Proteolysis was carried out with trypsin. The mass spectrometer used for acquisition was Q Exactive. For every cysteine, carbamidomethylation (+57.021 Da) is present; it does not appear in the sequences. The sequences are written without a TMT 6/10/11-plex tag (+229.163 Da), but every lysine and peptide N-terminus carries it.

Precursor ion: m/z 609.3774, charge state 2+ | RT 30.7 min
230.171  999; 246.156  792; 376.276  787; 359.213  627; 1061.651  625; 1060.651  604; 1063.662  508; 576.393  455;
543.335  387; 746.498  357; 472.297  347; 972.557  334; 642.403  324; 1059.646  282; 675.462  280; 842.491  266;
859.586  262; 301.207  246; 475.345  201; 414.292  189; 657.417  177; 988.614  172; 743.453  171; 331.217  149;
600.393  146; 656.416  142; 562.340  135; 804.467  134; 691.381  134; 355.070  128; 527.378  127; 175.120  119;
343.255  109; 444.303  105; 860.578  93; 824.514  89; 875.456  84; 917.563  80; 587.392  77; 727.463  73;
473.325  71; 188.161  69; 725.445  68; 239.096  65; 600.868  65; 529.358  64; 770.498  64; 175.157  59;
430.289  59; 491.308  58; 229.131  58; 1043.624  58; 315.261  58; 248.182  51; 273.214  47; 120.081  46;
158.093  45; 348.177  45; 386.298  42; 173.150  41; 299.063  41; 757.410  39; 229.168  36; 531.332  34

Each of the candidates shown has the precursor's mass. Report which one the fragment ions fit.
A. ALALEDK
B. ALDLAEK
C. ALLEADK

ALLEADK, option C.

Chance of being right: 99%
Annotated peaks: 230.171 -> intact tag, 273.214 -> a(1)+, 301.207 -> b(1)+, 376.276 -> y(1)+, 386.298 -> a(2)+, 414.292 -> b(2)+, 491.308 -> y(2)+, 527.378 -> b(3)+, 562.340 -> y(3)+, 600.868 -> parent-NH3++, 656.416 -> b(4)+, 691.381 -> y(4)+, 727.463 -> b(5)+, 804.467 -> y(5)+, 842.491 -> b(6)+, 917.563 -> y(6)+
Looks chimeric with: EIAVTVK [z=2] - 472.297 -> b(2)+, 475.345 -> y(2)+, 543.335 -> b(3)+, 576.393 -> y(3)+, 642.403 -> b(4)+, 675.462 -> y(4)+, 743.453 -> b(5)+, 746.498 -> y(5)+, 859.586 -> y(6)+